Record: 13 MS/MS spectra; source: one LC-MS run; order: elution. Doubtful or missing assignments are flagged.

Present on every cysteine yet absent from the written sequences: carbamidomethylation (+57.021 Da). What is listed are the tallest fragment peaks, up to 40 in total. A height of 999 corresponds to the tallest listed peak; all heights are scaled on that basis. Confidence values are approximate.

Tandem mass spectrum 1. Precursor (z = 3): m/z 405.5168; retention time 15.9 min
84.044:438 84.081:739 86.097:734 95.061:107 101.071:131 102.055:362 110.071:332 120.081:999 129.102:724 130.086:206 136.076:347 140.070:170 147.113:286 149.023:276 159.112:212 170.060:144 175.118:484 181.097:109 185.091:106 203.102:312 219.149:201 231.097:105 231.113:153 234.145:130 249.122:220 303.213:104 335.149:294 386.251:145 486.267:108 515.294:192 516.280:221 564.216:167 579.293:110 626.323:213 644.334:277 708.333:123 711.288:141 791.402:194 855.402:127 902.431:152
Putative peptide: TEEFEEM[Oxidation]KR
ID confidence: 99%
Mass error: +0.1 ppm
Explained intensity: 44%
Observed mass: 1213.529 Da
Annotation: Imm-F at 120.081, Imm-K-NH3 at 84.081, y1 at 175.118, Imm-E-H2O at 84.044, Imm-E at 102.055, a2 at 203.102, y5-CH4SO at 644.334, y6-CH4SO at 791.402, y4-CH4SO at 515.294, y3-CH4SO at 386.251, y6 at 855.402, y5 at 708.333, y4 at 579.293, b2 at 231.097, y2 at 303.213

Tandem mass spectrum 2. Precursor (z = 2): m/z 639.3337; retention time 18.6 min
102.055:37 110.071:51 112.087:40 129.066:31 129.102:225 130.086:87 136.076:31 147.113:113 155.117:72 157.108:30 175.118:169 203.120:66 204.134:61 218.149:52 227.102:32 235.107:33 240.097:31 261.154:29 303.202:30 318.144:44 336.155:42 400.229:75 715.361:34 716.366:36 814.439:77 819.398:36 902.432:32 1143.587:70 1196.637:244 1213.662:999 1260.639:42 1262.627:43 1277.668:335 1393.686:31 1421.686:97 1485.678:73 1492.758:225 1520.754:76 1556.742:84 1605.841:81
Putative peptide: RKDM[Oxidation]LSNLER
ID confidence: 60%
Observed mass: 1276.653 Da
Annotation: precursor at 1277.668, y1 at 175.118, y7-CH4SO at 814.439, b3 at 400.229, Imm-R-NH3 at 112.087, Imm-E at 102.055, y1-H2O at 157.108

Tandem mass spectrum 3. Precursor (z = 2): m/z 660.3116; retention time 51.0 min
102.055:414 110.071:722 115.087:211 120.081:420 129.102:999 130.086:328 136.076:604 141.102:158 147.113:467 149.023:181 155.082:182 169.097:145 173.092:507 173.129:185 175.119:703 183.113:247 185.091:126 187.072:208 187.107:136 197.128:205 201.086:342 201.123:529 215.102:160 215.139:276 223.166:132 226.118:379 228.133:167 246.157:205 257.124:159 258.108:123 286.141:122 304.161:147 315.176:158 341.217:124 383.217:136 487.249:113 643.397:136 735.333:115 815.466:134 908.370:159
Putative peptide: AEGEVVNEDVMK
ID confidence: 90%
Mass error: +0.9 ppm
Explained intensity: 30%
From protein: Coatomer subunit delta (A0A5K4F7M2)
Organism: Schistosoma mansoni
Observed mass: 1318.609 Da
Annotation: y1-H2O at 129.102, a2 at 173.092, y1 at 147.113, Imm-E at 102.055, b2 at 201.086, y1-NH3 at 130.086, b3 at 258.108, y6 at 735.333

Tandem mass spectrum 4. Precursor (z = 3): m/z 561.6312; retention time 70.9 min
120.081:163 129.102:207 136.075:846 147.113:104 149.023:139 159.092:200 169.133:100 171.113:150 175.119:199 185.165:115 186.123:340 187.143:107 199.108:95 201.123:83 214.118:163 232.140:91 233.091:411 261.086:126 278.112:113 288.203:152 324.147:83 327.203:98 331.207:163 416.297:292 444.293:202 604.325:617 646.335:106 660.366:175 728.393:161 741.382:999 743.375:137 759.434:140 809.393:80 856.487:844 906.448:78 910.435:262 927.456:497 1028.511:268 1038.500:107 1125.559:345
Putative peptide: LGENEGNLPVEDLRK
ID confidence: 90%
Mass error: +4.9 ppm
Explained intensity: 20%
Observed mass: 1681.872 Da
Annotation: y7 at 856.487, y3 at 416.297, y1-H2O at 129.102, y5 at 660.366, b2 at 171.113, y6 at 759.434, y1 at 147.113

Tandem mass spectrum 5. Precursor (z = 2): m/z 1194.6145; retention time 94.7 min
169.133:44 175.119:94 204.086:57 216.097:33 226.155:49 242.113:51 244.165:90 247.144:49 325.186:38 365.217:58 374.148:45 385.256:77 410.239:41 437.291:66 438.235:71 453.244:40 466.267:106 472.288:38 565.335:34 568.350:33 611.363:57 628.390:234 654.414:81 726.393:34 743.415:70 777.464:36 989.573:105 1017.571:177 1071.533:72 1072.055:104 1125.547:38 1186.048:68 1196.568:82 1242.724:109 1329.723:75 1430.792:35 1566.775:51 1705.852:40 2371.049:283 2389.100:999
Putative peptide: VFPSGPVNCTSPKPVQQVTFAK
ID confidence: 90%
Mass error: -6.8 ppm
Explained intensity: 15%
Observed mass: 2387.214 Da
Annotation: y9 at 1017.571, y11 at 1242.724, y4 at 466.267, y3 at 365.217, b2 at 247.144, y13 at 1430.792, y5 at 565.335

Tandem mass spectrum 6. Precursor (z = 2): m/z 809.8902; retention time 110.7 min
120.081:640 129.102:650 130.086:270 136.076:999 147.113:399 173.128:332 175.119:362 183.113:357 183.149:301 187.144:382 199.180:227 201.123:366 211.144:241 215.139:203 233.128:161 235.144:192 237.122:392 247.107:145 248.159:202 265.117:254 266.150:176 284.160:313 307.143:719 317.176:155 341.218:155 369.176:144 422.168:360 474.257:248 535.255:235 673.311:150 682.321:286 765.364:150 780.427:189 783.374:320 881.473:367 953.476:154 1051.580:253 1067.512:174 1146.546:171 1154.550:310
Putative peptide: VTTYSNGLTFLDCK
ID confidence: 99%
Mass error: -3.1 ppm
Explained intensity: 69%
From protein: Transforming growth factor-beta-induced protein ig-h3 (A0A3Q0KT37)
Organism: Schistosoma mansoni
Observed mass: 1617.766 Da
Annotation: Imm-Y at 136.076, y2 at 307.143, y1-H2O at 129.102, Imm-F at 120.081, y1 at 147.113, int TY-CO at 237.122, int LT-CO at 187.144, b2 at 201.123, y3 at 422.168, b2-H2O at 183.113, a2 at 173.128, y6 at 783.374, b3-H2O at 284.160, y10 at 1154.550, y5 at 682.321, y1-NH3 at 130.086, int TY at 265.117, y4 at 535.255, int LT at 215.139, y9 at 1067.512, y8 at 953.476, y6-H2O at 765.364, int TY-H2O at 247.107

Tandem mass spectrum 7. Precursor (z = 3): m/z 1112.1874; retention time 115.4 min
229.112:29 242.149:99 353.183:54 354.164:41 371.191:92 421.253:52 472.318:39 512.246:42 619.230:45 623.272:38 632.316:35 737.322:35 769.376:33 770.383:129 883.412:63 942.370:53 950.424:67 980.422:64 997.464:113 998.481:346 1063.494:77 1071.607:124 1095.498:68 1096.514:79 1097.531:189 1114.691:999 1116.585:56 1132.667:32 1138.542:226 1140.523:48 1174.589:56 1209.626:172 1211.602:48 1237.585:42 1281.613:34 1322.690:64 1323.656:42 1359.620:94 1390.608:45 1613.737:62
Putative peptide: QLEWSETTDDADHDQQLILVNNHEENIK
ID confidence: 90%
Mass error: +0.5 ppm
Explained intensity: 23%
From protein: Eukaryotic translation initiation factor 3 subunit K (G4LUZ0)
Organism: Schistosoma mansoni
Observed mass: 3333.540 Da
Annotation: y10 at 1209.626, y8 at 997.464, b2 at 242.149, b3 at 371.191, y9 at 1096.514, y8-NH3 at 980.422, y11 at 1322.690, y7 at 883.412, b3-H2O at 353.183, b3-NH3 at 354.164, y5 at 632.316, y22²⁺ at 1281.613, y6 at 769.376

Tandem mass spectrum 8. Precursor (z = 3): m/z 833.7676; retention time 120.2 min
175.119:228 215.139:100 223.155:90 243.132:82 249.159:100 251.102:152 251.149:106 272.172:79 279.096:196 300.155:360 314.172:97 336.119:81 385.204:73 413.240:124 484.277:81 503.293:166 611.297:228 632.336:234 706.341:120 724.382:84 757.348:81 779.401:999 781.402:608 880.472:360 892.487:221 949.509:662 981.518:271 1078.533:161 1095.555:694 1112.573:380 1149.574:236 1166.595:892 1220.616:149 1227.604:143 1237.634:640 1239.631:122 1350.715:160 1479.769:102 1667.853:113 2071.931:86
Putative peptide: HLFYHADTNKDGLLTEAEIIAK
ID confidence: 50%
Observed mass: 2498.281 Da
Annotation: y17-H2O²⁺ at 892.487, b10 at 1227.604, b2 at 251.149, a2 at 223.155

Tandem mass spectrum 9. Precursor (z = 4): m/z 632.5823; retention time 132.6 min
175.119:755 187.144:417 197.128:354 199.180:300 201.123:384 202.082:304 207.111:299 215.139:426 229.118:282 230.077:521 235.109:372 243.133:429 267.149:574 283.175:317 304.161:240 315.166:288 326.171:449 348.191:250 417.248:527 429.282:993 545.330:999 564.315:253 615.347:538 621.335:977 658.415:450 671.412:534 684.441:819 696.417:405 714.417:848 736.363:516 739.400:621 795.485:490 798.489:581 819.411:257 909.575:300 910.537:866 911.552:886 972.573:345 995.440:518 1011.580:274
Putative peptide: KLLQLHTIPHGFFGSDDGFIER
ID confidence: 90%
Mass error: -0.7 ppm
Explained intensity: 19%
From protein: Transforming growth factor-beta-induced protein ig-h3 (A0A3Q0KT37)
Organism: Schistosoma mansoni
Observed mass: 2526.300 Da
Annotation: y5 at 621.335, y1 at 175.119, y3 at 417.248, y9 at 995.440, y6 at 736.363, y4 at 564.315, y2 at 304.161

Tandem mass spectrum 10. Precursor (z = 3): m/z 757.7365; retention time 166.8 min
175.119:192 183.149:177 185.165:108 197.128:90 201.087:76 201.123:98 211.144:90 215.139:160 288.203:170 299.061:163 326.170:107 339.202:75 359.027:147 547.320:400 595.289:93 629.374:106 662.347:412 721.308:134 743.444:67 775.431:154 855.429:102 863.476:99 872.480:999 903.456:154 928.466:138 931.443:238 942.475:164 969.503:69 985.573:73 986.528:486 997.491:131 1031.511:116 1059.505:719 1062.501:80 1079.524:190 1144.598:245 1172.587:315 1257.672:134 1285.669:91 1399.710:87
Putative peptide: MGDNFRPIQLLNPIDTLASR
ID confidence: 99%
Mass error: +1.6 ppm
Explained intensity: 74%
Observed mass: 2270.188 Da
Annotation: y8 at 872.480, b9 at 1059.505, y9 at 986.528, y6 at 662.347, y5 at 547.320, b10 at 1172.587, a10 at 1144.598, b8 at 931.443, y1 at 175.119, int PI-CO at 183.149, int TL at 215.139, a8 at 903.456, y7 at 775.431, b6 at 721.308, a11 at 1257.672, a9 at 1031.511, int PID at 326.170, b11 at 1285.669, int PI at 211.144, int TL-H2O at 197.128, b12 at 1399.710, int PIQ at 339.202, y9-NH3 at 969.503

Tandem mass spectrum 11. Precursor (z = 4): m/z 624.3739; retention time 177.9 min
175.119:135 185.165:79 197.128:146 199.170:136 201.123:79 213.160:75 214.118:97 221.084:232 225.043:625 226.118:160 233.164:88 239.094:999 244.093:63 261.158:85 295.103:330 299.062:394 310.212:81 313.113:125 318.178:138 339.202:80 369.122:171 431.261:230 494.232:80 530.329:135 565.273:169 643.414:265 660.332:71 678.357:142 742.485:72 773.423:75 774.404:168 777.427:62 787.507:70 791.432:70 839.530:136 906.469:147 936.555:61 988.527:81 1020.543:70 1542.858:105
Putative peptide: NELHALLDKPQLLGIPVLVLGNK
ID confidence: 99%
Mass error: -0.7 ppm
Explained intensity: 32%
From protein: ADP-ribosylation factor-like 10, arl10 (G4VC98)
Organism: Schistosoma mansoni
Observed mass: 2493.466 Da
Annotation: y6 at 643.414, y4 at 431.261, b5 at 565.273, b8 at 906.469, b6 at 678.357, y3 at 318.178, y8 at 839.530, y5 at 530.329, b14 at 1542.858, y2 at 261.158, int IPV at 310.212, int PQL at 339.202, b4 at 494.232, b7-H2O at 773.423, y7 at 742.485, b7 at 791.432, b2 at 244.093

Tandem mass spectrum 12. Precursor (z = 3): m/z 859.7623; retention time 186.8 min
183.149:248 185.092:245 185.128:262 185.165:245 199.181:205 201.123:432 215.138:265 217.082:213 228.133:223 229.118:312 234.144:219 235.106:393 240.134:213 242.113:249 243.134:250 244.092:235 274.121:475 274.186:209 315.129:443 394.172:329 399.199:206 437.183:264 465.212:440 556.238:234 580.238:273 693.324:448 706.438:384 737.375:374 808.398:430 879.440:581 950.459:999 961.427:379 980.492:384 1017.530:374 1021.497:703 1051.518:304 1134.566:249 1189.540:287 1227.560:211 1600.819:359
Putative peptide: AQDIEAGDGTTSVVVLAGSLLDACSK
ID confidence: 90%
Mass error: +0.4 ppm
Explained intensity: 30%
From protein: T-complex protein 1 subunit delta (G4VHD9)
Organism: Schistosoma mansoni
Observed mass: 2576.265 Da
Annotation: y9 at 950.459, y10 at 1021.497, y6 at 693.324, b3 at 315.129, y4 at 465.212, y3 at 394.172, y5 at 580.238, int AGD at 244.092, y2 at 234.144

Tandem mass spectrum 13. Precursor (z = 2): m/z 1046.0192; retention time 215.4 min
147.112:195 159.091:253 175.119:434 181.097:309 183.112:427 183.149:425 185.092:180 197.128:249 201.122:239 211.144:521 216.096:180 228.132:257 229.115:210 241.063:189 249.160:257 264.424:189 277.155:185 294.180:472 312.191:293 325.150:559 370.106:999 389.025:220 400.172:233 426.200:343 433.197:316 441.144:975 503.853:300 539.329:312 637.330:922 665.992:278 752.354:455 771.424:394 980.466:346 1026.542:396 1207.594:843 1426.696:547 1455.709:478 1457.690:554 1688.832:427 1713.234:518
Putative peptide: [Gln->pyro-Glu]-QVNTPLTFIDNLDEFVSR
ID confidence: 90%
Mass error: -3.9 ppm
Explained intensity: 33%
Observed mass: 2090.024 Da
Annotation: y5 at 637.330, y10 at 1207.594, b3 at 325.150, y12 at 1455.709, int TPL-H2O at 294.180, y6 at 752.354, y1 at 175.119, a2 at 183.112, b4 at 426.200, int TPL at 312.191

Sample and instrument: Derived from Schistosoma mansoni. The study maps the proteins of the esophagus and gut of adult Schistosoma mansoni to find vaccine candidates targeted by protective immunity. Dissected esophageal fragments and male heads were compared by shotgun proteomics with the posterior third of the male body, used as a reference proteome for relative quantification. Sample conditions: material: male head; time: adult, 45 days after mouse infection; sex: male. Digest: trypsin.